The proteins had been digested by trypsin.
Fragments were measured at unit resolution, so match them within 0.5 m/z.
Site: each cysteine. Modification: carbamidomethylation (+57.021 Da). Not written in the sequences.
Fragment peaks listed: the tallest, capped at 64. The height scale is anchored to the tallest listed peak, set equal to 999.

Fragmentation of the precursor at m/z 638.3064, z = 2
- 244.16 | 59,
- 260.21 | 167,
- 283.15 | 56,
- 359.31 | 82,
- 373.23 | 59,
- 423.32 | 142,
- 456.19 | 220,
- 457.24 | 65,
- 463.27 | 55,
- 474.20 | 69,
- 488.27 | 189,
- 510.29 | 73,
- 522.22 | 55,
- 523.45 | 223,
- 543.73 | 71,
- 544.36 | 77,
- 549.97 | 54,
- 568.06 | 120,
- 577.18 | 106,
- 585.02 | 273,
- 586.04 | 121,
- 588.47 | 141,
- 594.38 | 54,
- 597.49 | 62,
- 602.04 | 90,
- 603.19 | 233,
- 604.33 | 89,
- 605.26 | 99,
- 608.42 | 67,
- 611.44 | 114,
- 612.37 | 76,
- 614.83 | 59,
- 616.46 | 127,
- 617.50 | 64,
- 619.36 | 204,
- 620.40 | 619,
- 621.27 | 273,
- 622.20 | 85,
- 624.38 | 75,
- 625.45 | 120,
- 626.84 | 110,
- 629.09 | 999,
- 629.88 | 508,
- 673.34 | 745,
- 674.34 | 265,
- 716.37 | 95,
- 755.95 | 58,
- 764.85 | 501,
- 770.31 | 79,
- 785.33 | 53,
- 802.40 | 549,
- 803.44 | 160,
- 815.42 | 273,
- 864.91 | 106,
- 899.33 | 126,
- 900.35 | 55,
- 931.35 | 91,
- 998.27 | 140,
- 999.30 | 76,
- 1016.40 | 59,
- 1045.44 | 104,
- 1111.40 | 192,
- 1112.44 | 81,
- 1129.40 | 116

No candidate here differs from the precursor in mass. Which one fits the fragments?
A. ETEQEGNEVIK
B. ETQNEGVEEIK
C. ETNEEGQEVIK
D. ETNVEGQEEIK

C = ETNEEGQEVIK. Matches among the b and y ions: 10 for A, 10 for B, 13 for C and 7 for D.

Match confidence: near certain
Peak annotations: 260.21 y(2), 359.31 y(3), 488.27 y(4), 616.46 y(5), 673.34 y(6), 802.40 y(7), 931.35 y(8), 1045.44 y(9), 523.45 y(9)²⁺, 474.20 b(4), 603.19 b(5), 1016.40 b(9), 1129.40 b(10), 785.33 y(7)-NH3, 456.19 b(4)-H2O, 770.31 b(7)-H2O, 899.33 b(8)-H2O, 1111.40 b(10)-H2O, 629.09 prec-H2O²⁺, 604.33 b(5)+i, 617.50 y(5)+i, 674.34 y(6)+i, 803.44 y(7)+i